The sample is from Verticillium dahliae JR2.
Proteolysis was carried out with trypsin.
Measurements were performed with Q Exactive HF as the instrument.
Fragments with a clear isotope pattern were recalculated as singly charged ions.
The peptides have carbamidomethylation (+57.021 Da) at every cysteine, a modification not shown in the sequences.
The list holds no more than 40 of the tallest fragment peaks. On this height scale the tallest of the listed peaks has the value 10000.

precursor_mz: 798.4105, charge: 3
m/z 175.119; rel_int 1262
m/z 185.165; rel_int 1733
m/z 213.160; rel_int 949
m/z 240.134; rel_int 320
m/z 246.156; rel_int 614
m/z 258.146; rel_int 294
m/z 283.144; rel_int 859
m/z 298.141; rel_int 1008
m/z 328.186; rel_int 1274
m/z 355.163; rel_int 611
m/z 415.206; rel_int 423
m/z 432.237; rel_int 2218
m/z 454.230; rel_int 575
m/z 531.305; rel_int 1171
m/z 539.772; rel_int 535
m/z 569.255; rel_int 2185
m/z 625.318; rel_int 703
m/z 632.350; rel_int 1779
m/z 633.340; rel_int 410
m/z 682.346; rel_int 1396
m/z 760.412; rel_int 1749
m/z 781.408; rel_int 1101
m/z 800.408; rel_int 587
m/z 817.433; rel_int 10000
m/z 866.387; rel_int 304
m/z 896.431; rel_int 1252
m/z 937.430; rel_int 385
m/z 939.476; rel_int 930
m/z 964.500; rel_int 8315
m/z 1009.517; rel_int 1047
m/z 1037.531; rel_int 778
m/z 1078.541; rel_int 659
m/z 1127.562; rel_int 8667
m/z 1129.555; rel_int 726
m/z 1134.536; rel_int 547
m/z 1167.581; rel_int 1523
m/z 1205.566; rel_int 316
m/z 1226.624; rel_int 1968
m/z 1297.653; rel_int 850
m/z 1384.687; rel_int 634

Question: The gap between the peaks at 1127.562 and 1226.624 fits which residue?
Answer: Spacing 99.062 -> valine (V), residue mass 99.068.

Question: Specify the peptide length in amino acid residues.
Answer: 22 residues long.

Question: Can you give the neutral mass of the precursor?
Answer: With 1.00728 as the proton mass, (m/z − 1.00728) × 3 = 2392.210 Da.

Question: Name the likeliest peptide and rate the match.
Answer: VIDPAEGVDLSAVYFGQTVWAR (0.99)

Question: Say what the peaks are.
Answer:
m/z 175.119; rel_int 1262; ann y1
m/z 185.165; rel_int 1733; ann a2
m/z 213.160; rel_int 949; ann b2
m/z 240.134; rel_int 320; ann SAV-18 internal
m/z 246.156; rel_int 614; ann y2
m/z 258.146; rel_int 294; ann SAV internal
m/z 283.144; rel_int 859; ann n/a
m/z 298.141; rel_int 1008; ann PAE internal
m/z 328.186; rel_int 1274; ann b3
m/z 355.163; rel_int 611; ann PAEG internal
m/z 415.206; rel_int 423; ann y3-17
m/z 432.237; rel_int 2218; ann y3
m/z 454.230; rel_int 575; ann PAEGV internal
m/z 531.305; rel_int 1171; ann y4
m/z 539.772; rel_int 535; ann n/a
m/z 569.255; rel_int 2185; ann PAEGVD internal
m/z 625.318; rel_int 703; ann b6
m/z 632.350; rel_int 1779; ann y5
m/z 633.340; rel_int 410; ann n/a
m/z 682.346; rel_int 1396; ann b7
m/z 760.412; rel_int 1749; ann y6
m/z 781.408; rel_int 1101; ann b8
m/z 800.408; rel_int 587; ann y7-17
m/z 817.433; rel_int 10000; ann y7
m/z 866.387; rel_int 304; ann n/a
m/z 896.431; rel_int 1252; ann b9
m/z 937.430; rel_int 385; ann n/a
m/z 939.476; rel_int 930; ann n/a
m/z 964.500; rel_int 8315; ann y8
m/z 1009.517; rel_int 1047; ann b10
m/z 1037.531; rel_int 778; ann n/a
m/z 1078.541; rel_int 659; ann b11-18
m/z 1127.562; rel_int 8667; ann y9
m/z 1129.555; rel_int 726; ann n/a
m/z 1134.536; rel_int 547; ann n/a
m/z 1167.581; rel_int 1523; ann b12
m/z 1205.566; rel_int 316; ann n/a
m/z 1226.624; rel_int 1968; ann y10
m/z 1297.653; rel_int 850; ann y11
m/z 1384.687; rel_int 634; ann y12